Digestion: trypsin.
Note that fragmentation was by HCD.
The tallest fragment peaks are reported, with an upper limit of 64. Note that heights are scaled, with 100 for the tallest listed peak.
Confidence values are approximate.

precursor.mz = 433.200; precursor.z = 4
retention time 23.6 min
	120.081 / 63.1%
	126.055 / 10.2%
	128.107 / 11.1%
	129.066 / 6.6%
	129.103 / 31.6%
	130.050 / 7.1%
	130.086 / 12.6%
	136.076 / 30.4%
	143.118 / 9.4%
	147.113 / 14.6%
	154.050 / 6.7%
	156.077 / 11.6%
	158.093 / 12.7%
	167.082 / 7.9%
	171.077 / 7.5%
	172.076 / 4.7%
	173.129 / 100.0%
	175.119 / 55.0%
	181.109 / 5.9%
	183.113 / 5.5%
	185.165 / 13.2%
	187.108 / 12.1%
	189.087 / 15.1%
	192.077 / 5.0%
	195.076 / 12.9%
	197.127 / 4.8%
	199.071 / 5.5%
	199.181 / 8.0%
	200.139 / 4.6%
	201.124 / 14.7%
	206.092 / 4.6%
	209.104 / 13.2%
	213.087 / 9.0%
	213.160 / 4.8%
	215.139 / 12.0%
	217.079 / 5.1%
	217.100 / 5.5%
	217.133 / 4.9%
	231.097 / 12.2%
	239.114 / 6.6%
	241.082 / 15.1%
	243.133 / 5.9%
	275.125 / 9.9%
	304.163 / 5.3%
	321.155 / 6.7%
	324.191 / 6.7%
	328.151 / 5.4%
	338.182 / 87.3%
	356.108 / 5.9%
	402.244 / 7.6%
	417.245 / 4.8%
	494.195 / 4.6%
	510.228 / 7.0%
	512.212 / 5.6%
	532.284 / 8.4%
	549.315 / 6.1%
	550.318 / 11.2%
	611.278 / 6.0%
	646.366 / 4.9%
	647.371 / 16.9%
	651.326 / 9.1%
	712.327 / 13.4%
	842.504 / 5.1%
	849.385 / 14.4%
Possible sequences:
- SLEEDVAHHTTGDYR [medium]
- SIEEDVAHHTTGDYR [very low]
The I/L forms fit the peaks equally well.
Assigned peaks under the best match:
m/z 136.076: immonium Y
m/z 158.093: y1-NH3+
m/z 173.129: a2+
m/z 175.119: y1+
m/z 181.109: internal AH-CO
m/z 183.113: b2-H2O+
m/z 201.124: b2+
m/z 209.104: internal AH
m/z 215.139: internal LE-CO
m/z 239.114: internal HT
m/z 243.133: internal LE
m/z 275.125: internal HH
m/z 321.155: y2-NH3+
m/z 338.182: y2+
m/z 510.228: y4+
m/z 611.278: y5+
m/z 712.327: y6+
m/z 849.385: y7+